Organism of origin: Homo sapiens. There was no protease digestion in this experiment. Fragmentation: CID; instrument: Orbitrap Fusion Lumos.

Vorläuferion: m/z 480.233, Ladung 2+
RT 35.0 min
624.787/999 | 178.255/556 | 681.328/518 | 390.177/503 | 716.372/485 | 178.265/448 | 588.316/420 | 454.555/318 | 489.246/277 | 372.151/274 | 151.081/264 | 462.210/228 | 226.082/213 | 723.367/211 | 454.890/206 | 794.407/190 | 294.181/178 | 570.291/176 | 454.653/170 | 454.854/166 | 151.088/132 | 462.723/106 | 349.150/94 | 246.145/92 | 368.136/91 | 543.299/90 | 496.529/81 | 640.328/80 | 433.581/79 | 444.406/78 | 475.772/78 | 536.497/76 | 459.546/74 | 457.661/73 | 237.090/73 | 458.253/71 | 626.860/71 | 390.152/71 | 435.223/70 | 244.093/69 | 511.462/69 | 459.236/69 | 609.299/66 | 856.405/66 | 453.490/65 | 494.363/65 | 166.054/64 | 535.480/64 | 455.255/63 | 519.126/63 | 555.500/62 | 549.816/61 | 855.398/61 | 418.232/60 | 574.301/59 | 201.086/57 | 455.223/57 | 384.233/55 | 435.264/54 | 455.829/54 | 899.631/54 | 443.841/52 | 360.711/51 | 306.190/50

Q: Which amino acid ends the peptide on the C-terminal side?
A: Histidine (H)

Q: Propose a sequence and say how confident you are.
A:
1. NEQVVFSH (confidence 95%)

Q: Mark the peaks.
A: 390.18 y3 | 489.25 y4 | 588.32 y5 | 716.37 y6 | 244.09 b2 | 372.15 b3 | 570.29 b5 | 226.08 b2-H2O

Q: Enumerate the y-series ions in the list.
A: y3, y4, y5 and y6.

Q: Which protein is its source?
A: RANBP2-like and GRIP domain-containing protein 1 (RGPD1, P0DJD0), residues 1337 to 1344; number of other genes with the same peptide: 5.